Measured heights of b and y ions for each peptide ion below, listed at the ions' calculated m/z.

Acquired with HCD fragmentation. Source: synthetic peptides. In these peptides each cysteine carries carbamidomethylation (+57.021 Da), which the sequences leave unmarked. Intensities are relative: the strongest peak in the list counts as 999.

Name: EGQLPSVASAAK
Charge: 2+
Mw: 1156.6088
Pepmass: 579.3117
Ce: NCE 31
peaks:
  147.113: 50  # y1
  218.150: 10  # y2
  289.187: 20  # y3
  315.130: 360  # b3
  365.708: 140  # y8 2+
  376.219: 50  # y4
  422.250: 20  # y9 2+
  428.214: 40  # b4
  447.256: 80  # y5
  546.325: 40  # y6
  633.357: 60  # y7
  730.409: 999  # y8
  843.493: 130  # y9

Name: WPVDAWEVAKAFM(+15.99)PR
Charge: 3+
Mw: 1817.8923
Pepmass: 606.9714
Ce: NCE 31
peaks:
  175.119: 10  # y1
  272.172: 80  # y2
  284.139: 60  # b2
  383.207: 180  # b3
  418.726: 70  # y7 2+
  419.207: 60  # y3
  468.260: 90  # y8 2+
  532.781: 120  # y9 2+
  566.276: 170  # y4
  569.272: 70  # b5
  625.821: 200  # y10 2+
  637.313: 390  # y5
  661.340: 160  # y11 2+
  718.853: 659  # y12 2+
  765.408: 250  # y6
  768.387: 360  # y13 2+
  816.914: 999  # y14 2+
  836.445: 340  # y7
  884.394: 60  # b7
  935.513: 180  # y8
  1064.556: 150  # y9
  1250.635: 50  # y10

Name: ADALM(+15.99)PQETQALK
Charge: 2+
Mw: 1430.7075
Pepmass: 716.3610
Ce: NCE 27
peaks:
  147.113: 30  # y1
  187.071: 20  # b2
  258.108: 220  # b3
  260.197: 20  # y2
  331.234: 20  # y3
  371.193: 160  # b4
  457.751: 50  # y8 2+
  459.293: 20  # y4
  518.228: 210  # b5
  531.268: 130  # y9 2+
  560.340: 30  # y5
  587.810: 20  # y10 2+
  623.329: 10  # y11 2+
  689.383: 30  # y6
  817.441: 20  # y7
  914.494: 999  # y8
  1061.530: 160  # y9
  1174.614: 10  # y10

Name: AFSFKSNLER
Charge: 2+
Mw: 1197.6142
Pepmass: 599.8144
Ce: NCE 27
peaks:
  175.119: 195  # y1
  219.113: 369  # b2
  304.162: 43  # y2
  306.145: 239  # b3
  373.711: 152  # y6 2+
  447.246: 239  # y7 2+
  490.762: 999  # y8 2+
  531.289: 109  # y4
  564.296: 434  # y9 2+
  618.321: 803  # y5
  668.340: 22  # b6
  746.416: 565  # y6
  893.484: 326  # y7
  980.516: 673  # y8
  1024.510: 43  # b9

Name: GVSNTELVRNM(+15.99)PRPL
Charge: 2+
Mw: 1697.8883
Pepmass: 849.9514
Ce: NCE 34
peaks:
  157.097: 333  # b2
  229.155: 999  # y2
  244.129: 166  # b3
  482.309: 833  # y4
  735.878: 500  # b13 2+
  956.516: 333  # b9

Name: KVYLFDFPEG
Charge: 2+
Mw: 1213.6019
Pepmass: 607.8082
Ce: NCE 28
peaks:
  205.082: 20  # y2
  228.171: 30  # b2
  302.135: 999  # y3
  383.710: 10  # b6 2+
  391.234: 50  # b3
  449.203: 90  # y4
  457.245: 20  # b7 2+
  504.318: 100  # b4
  505.771: 40  # b8 2+
  564.230: 20  # y5
  651.386: 120  # b5
  711.298: 20  # y6
  766.413: 200  # b6
  913.482: 659  # b7

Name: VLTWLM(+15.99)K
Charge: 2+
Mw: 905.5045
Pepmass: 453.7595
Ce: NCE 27
peaks:
  147.113: 30  # y1
  213.160: 390  # b2
  294.148: 140  # y2
  314.207: 40  # b3
  347.683: 60  # y5 2+
  404.225: 30  # y6 2+
  407.232: 200  # y3
  593.312: 180  # y4
  694.359: 999  # y5
  807.443: 190  # y6

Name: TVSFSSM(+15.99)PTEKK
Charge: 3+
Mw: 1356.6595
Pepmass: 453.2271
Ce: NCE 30
peaks:
  147.113: 240  # y1
  201.123: 619  # b2
  275.208: 270  # y2
  288.155: 30  # b3
  301.679: 20  # y5 2+
  375.197: 30  # y6 2+
  404.250: 80  # y3
  418.713: 80  # y7 2+
  462.229: 340  # y8 2+
  505.298: 70  # y4
  535.763: 180  # y9 2+
  579.279: 549  # y10 2+
  602.351: 999  # y5
  628.813: 20  # y11 2+
  749.386: 170  # y6
  836.418: 260  # y7
  923.450: 759  # y8

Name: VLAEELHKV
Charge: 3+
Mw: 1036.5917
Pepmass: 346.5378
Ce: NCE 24
peaks:
  118.086: 20  # y1
  213.160: 130  # b2
  246.181: 120  # y2
  248.666: 20  # y4 2+
  313.187: 30  # y5 2+
  377.708: 120  # y6 2+
  383.240: 160  # y3
  413.227: 999  # y7 2+
  460.764: 30  # b8 2+
  469.769: 589  # y8 2+
  496.324: 100  # y4
  625.367: 300  # y5
  754.409: 320  # y6
  825.446: 220  # y7

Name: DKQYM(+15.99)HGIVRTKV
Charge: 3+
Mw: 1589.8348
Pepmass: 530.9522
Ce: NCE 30
peaks:
  118.086: 70  # y1
  244.129: 310  # b2
  246.181: 30  # y2
  347.229: 30  # y3
  372.188: 180  # b3
  386.756: 90  # y7 2+
  410.176: 200  # b6 2+
  438.687: 190  # b7 2+
  455.285: 340  # y8 2+
  495.229: 100  # b8 2+
  503.330: 70  # y4
  528.803: 170  # y9 2+
  535.251: 60  # b4
  544.763: 20  # b9 2+
  602.398: 350  # y5
  610.334: 659  # y10 2+
  674.364: 999  # y11 2+
  682.286: 80  # b5
  715.482: 220  # y6
  737.385: 170  # b12 2+
  772.504: 529  # y7
  819.345: 20  # b6
  909.563: 110  # y8

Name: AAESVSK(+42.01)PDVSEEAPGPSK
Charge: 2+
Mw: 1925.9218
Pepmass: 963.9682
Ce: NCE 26
peaks:
  143.081: 20  # b2
  272.124: 30  # b3
  331.198: 10  # y3
  359.156: 40  # b4
  388.219: 10  # y4
  458.225: 50  # b5
  485.272: 260  # y5
  545.257: 30  # b6
  556.309: 60  # y6
  606.791: 20  # y12 2+
  685.352: 20  # y7
  691.844: 40  # y13 2+
  715.362: 70  # b7
  735.360: 10  # y14 2+
  814.394: 20  # y8
  828.410: 10  # y16 2+
  901.426: 80  # y9
  1000.495: 30  # y10
  1115.521: 20  # y11
  1212.574: 999  # y12
  1382.680: 80  # y13
  1469.712: 240  # y14
  1568.780: 20  # y15